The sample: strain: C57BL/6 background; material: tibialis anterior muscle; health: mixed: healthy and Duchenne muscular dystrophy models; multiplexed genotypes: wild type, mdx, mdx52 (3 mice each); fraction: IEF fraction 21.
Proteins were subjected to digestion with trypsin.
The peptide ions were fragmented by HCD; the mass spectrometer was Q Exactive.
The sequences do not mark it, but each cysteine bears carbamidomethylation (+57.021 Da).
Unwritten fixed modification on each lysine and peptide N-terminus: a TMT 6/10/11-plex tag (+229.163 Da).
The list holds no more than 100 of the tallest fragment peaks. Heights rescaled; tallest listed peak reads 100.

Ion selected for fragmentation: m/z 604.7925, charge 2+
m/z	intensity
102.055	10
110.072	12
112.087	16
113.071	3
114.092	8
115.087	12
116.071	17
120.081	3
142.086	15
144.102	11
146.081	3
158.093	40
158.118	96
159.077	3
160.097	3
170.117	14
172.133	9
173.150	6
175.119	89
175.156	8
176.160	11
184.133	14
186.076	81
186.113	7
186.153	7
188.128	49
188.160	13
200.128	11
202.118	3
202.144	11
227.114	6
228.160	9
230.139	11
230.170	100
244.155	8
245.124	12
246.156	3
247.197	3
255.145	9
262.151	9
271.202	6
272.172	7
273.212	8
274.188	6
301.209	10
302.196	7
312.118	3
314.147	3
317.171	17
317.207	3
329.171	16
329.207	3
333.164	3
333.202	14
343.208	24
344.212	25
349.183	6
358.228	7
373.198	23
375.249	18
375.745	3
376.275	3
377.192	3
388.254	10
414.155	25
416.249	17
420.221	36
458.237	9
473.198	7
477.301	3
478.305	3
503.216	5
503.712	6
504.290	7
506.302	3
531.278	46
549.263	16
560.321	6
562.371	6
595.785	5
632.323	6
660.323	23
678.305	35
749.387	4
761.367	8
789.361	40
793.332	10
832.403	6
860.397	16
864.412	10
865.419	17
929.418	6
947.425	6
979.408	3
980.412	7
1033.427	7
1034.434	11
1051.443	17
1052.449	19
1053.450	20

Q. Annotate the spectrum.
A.
175.119 → y(1)
262.151 → y(2)
349.183 → y(3)
420.221 → y(4)
549.263 → y(5)
678.305 → y(6)
793.332 → y(7)
416.249 → b(1)
531.278 → b(2)
660.323 → b(3)
789.361 → b(4)
860.397 → b(5)
947.425 → b(6)
158.093 → y(1)-NH3
245.124 → y(2)-NH3
929.418 → b(6)-H2O
388.254 → a(1)
632.323 → a(3)
761.367 → a(4)
832.403 → a(5)
595.785 → prec-H2O²⁺
102.055 → immonium E
112.087 → immonium R-NH3
230.170 → intact tag

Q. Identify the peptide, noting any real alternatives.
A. WDEEASSR
Posterior probability: 0.99